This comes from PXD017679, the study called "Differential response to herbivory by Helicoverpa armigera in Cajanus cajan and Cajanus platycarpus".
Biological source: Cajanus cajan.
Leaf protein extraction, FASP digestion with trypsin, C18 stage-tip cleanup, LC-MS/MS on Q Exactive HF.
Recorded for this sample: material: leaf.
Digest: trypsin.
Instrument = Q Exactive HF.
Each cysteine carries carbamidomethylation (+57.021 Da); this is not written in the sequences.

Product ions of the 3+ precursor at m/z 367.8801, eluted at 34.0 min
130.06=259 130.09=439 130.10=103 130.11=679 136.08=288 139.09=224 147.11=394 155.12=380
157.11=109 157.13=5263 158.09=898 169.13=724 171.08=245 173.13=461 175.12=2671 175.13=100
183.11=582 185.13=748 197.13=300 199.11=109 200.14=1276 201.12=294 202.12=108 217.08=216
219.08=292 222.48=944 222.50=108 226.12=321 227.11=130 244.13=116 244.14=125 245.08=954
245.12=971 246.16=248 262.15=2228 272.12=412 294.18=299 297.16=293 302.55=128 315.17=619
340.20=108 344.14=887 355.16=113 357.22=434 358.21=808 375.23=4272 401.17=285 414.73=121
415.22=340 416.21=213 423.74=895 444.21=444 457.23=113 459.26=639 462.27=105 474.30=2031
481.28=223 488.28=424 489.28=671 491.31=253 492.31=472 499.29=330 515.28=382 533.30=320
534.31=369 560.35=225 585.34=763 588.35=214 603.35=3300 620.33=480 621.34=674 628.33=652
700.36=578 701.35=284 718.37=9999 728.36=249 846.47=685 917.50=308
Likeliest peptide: AIAKDEVLSR 99%
Matched intensity: 78%; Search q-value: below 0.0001; Source protein: isoamylase (KK1_038091, A0A151RD71); Organism: Cajanus cajan
Explained peaks: y1-H2O+ (157.11), a2+ (157.13), y1-NH3+ (158.09), int LS-CO (173.13), y1+ (175.12), int LS-H2O (183.11), b2+ (185.13), int AK (200.14), int LS (201.12), int DE-CO (217.08), int KD (244.13), y2-H2O+ (244.14), int DE (245.08), y2-NH3+ (245.12), y2+ (262.15), int AKD (315.17), int DEV (344.14), y3-H2O+ (357.22), y3-NH3+ (358.21), y3+ (375.23), y7-H2O++ (414.73), y7-NH3++ (415.22), y7++ (423.74), int AKDE (444.21), int DEVL (457.23), y8++ (459.26), y4+ (474.30), b5-H2O+ (481.28), b5+ (499.29), y5-H2O+ (585.34), y5+ (603.35), b6+ (628.33), y6-H2O+ (700.36), y6-NH3+ (701.35), y6+ (718.37), y7+ (846.47), y8+ (917.50)